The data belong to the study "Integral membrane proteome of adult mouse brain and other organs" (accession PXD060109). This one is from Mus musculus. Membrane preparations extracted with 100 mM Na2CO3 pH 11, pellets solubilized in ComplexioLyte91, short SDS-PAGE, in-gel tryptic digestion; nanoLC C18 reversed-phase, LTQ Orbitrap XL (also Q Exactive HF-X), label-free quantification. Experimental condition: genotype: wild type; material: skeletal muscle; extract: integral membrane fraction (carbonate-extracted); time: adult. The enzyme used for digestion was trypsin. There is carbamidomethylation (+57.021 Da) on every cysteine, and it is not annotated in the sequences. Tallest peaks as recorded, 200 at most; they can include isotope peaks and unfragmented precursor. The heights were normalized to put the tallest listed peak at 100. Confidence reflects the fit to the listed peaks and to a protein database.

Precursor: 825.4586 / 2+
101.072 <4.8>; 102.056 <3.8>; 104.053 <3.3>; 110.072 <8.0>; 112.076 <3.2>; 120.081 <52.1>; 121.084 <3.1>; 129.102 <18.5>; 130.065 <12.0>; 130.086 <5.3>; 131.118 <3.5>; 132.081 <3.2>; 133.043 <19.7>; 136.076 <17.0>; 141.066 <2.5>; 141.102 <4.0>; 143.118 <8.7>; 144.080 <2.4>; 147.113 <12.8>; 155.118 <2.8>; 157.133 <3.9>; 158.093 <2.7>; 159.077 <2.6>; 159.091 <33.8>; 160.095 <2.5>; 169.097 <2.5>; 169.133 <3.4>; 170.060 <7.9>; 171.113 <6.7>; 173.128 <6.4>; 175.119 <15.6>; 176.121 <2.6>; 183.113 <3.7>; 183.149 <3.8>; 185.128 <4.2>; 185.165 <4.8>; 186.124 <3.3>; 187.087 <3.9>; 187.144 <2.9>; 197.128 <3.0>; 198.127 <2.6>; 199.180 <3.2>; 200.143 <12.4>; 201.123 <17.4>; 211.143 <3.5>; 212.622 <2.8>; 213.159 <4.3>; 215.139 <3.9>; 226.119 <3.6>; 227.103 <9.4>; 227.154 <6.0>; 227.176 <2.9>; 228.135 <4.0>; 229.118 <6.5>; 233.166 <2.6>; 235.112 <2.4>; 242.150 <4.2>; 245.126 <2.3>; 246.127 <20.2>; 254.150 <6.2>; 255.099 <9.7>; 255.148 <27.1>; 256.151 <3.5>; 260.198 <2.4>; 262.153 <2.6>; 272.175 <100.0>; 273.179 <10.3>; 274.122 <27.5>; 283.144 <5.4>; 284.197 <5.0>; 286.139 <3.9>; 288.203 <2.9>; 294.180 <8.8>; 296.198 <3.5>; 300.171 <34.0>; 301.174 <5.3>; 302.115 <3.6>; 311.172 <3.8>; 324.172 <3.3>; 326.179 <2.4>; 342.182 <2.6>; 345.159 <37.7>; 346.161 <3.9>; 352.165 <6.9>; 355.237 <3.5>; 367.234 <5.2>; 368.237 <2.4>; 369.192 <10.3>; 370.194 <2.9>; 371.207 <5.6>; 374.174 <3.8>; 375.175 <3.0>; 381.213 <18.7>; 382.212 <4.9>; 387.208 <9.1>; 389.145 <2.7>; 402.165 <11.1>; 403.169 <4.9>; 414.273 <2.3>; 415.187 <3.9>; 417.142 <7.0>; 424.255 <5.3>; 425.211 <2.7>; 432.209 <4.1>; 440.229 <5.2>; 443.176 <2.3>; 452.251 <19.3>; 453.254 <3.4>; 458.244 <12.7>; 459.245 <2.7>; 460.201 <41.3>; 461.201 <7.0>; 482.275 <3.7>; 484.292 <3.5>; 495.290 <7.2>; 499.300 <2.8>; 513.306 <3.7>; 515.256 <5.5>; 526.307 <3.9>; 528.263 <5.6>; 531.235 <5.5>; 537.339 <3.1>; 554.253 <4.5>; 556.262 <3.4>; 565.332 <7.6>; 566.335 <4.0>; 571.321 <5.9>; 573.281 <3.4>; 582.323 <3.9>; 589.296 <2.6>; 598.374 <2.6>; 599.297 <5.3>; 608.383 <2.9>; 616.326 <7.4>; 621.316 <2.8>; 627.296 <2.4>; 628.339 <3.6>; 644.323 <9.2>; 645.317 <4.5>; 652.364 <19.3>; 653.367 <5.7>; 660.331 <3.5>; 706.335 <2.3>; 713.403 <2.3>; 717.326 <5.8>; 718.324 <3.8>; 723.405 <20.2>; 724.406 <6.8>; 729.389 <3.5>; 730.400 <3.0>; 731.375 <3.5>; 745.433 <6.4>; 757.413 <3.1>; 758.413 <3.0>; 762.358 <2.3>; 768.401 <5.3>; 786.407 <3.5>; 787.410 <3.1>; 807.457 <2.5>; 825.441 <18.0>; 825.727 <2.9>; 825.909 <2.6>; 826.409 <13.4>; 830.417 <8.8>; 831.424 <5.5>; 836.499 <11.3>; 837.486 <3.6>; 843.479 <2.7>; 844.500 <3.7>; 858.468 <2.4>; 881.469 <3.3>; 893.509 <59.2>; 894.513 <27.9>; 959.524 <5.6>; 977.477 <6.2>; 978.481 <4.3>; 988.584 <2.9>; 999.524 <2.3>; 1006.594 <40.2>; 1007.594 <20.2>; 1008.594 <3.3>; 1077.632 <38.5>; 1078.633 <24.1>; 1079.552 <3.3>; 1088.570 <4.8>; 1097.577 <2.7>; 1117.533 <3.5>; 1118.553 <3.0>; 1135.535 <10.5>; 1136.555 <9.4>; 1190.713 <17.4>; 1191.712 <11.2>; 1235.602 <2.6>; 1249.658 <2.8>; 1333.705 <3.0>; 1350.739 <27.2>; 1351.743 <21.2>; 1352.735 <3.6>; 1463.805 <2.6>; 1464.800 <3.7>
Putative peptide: WLCLALGLASLASFK 0.99
Mods: only the fixed ones
Elemental formula: C78H124N18O19S
Calculated monoisotopic mass: 1648.9011 Da
Error: +0.9 ppm
Intensity explained: 60%
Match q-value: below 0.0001
From protein: Protein-cysteine N-palmitoyltransferase HHAT-like protein (Hhatl, Q9D1G3)
Residues: 139-153
Taxon: Mus musculus
Order not shown by the fragments: W1-L2, G7-L8
Labelled peaks:
- 147.113: y1 +K
- 294.180: y2 +F
- 381.213: y3 +S
- 452.251: y4 +A
- 565.332: y5 +L
- 652.364: y6 +S
- 723.405: y7 +A
- 893.509: y9 +GL
- 1006.594: y10 +L
- 1077.632: y11 +A
- 1190.713: y12 +L
- 1350.739: y13 +C
- 300.171: b2 +WL
- 460.201: b3 +C
- 573.281: b4 +L
- 644.323: b5 +A
- 757.413: b6 +L
- 129.102: y1-H2O
- 130.086: y1-NH3
- 988.584: y10-H2O
- 495.290: y10-NH3^2
- 1333.705: y13-NH3
- 272.175: a2
- 432.209: a3
- 616.326: a5
- 141.066: int AS-H2O
- 143.118: int LG-CO
- 157.133: int LA-CO
- 159.077: int AS
- 171.113: int LG
- 173.128: int SL-CO
- 183.113: int SL-H2O
- 185.128: int LA
- 201.123: int SL
- 242.150: int ALG
- 246.127: int LC-CO
- 274.122: int LC
- 284.197: int LGL
- 345.159: int CLA
- 355.237: int LALG
- 387.208: int LCL
- 458.244: int LCLA
- 120.081: F immonium
- 133.043: C(cam) immonium
- 159.091: W immonium
- 121.084: F immonium+i
- 160.095: W immonium+i
- 273.179: a2+i
- 301.174: b2+i
- 346.161: int CLA+i
- 453.254: y4+i
- 459.245: int LCLA+i
- 461.201: b3+i
- 566.335: y5+i
- 653.367: y6+i
- 724.406: y7+i
- 758.413: b6+i
- 894.513: y9+i
- 1007.594: y10+i
- 1008.594: y10+2i
- 1078.633: y11+i
- 1191.712: y12+i
- 1351.743: y13+i
- 1352.735: y13+2i